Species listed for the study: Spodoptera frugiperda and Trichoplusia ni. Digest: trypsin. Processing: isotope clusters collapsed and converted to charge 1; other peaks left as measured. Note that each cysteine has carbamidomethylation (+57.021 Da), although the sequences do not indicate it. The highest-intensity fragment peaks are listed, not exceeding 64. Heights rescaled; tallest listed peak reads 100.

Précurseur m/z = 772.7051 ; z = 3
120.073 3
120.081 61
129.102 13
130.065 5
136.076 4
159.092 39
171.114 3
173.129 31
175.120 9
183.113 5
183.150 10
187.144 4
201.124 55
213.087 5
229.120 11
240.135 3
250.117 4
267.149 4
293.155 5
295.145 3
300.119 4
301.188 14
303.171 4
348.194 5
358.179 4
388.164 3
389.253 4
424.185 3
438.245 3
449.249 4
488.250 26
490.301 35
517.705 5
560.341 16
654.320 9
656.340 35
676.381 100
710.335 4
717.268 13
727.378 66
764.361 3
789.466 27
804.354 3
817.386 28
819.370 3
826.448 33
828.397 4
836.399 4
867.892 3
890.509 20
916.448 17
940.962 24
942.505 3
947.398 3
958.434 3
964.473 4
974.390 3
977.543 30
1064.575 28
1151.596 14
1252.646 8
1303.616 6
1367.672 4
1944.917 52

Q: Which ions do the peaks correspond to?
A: 175.120 y1, 389.253 y3, 490.301 y4, 676.381 y5, 789.466 y6, 890.509 y7, 977.543 y8, 1064.575 y9, 1151.596 y10, 1252.646 y11, 1367.672 y12, 201.124 b2, 348.194 b3, 183.113 b2-H2O, 173.129 a2, 213.087 PD internal, 300.119 PDS internal, 488.250 STIW internal, 120.081 imm. F, 159.092 imm. W

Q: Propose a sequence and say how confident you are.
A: SLFPDSSNTDTSSSTIWTTLR
Reliability: very high, 99%

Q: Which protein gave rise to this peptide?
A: Peroxisomal targeting signal 1 receptor (LOC113491735, A0A7E5V8T5, Trichoplusia ni), residues 481 to 501.

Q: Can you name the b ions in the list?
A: b2 and b3.

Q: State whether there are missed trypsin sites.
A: The peptide contains none.

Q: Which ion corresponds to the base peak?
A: mz=676.381; ion=y5; description=the last 5 residues (WTTLR), charge 1+